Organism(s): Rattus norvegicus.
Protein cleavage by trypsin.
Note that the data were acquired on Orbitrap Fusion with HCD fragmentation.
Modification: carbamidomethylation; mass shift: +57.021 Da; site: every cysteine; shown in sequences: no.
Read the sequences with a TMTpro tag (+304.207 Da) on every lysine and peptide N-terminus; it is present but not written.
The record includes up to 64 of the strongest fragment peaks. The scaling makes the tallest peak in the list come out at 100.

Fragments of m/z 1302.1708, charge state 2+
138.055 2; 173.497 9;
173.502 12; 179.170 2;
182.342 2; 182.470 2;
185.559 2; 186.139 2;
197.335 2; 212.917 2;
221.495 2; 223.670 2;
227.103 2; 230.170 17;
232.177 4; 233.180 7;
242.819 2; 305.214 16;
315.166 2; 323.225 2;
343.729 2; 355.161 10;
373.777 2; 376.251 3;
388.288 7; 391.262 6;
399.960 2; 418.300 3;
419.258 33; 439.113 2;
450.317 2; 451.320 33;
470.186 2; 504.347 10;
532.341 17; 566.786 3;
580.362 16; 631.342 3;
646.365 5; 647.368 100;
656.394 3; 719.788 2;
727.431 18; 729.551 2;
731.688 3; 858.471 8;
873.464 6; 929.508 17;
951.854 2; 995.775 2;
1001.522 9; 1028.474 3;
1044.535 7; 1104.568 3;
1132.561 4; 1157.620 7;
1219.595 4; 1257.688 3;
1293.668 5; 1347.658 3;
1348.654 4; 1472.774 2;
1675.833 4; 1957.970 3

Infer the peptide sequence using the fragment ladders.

The precursor's neutral mass is 2602.327 Da, given m/z 1302.1708 and charge 2+.

y ions: C-terminus first, starting mass water plus a proton (19.018):
y1 451.320: +432.302 = K(+304.21)
y2 580.362: +129.042 = E
y3 727.431: +147.069 = F
y4 858.471: +131.040 = M
y5 929.508: +71.037 = A
y6 1044.535: +115.027 = D
y7 1157.620: +113.085 = L/I
Interval from the last y ion to the full peptide (MH+): 1445.71 = a gap of unknown composition

Beginning at a proton (1.007), read the b ions from the N-terminus:
b1 419.258: +418.251 = N with the terminal +304.21
b2 532.341: +113.083 = L/I
b3 647.368: +115.027 = D
b5 873.464: +226.096 = tentatively E + P, order unknown
b6 1001.522: +128.058 = Q
b7 1132.561: +131.039 = M
b8 1219.595: +87.034 = S
b9 1347.658: +128.063 = Q

Between the cleavages of b 1347.658 and y 1157.620, by the precursor mass: 99.06 = V

Partial sequence: NLD[gap 226.096]QMSQVLDAMFEK. L = Leu or Ile.

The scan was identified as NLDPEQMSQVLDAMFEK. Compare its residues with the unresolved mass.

PE weighs 226.095, for the gap of 226.096.
Calculated mass 2602.327 Da; observed 2602.327 Da.

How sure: 99%
Peak assignments: internal PE (227.10), intact tag (305.21), internal SQV (315.17), internal PEQ (355.16), a1 (391.26), b1 (419.26), y1 (451.32), internal DPEQ (470.19), a2 (504.35), b2 (532.34), y2 (580.36), b3 (647.37), y3 (727.43), y4 (858.47), b5 (873.46), y5 (929.51), b6 (1001.52), y6 (1044.54), a7 (1104.57), b7 (1132.56), y7 (1157.62), b8 (1219.60), parent-NH3²⁺ (1293.67), b9 (1347.66), b9 M+1 (1348.65)